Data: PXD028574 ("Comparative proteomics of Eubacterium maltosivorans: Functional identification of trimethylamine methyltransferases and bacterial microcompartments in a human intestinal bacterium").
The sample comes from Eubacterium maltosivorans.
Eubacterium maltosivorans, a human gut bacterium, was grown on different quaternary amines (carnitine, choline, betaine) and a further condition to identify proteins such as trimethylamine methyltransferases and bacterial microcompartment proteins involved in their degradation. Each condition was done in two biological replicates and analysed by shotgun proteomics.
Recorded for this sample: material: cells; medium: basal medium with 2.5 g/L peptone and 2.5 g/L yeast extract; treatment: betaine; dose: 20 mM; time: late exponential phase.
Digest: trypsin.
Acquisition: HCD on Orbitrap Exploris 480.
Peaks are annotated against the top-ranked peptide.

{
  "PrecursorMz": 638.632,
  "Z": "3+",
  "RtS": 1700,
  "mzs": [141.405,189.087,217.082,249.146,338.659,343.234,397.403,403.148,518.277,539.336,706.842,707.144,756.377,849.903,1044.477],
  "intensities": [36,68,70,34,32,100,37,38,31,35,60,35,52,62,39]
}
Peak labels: 217.082 b2+ | 189.087 a2+ | 706.842 y12++ | 756.377 y13++ | 403.148 b4+
Putative peptide: SEDAVEIIAMDHSFHGR, weak, 60%
Neutral mass: 1912.874 Da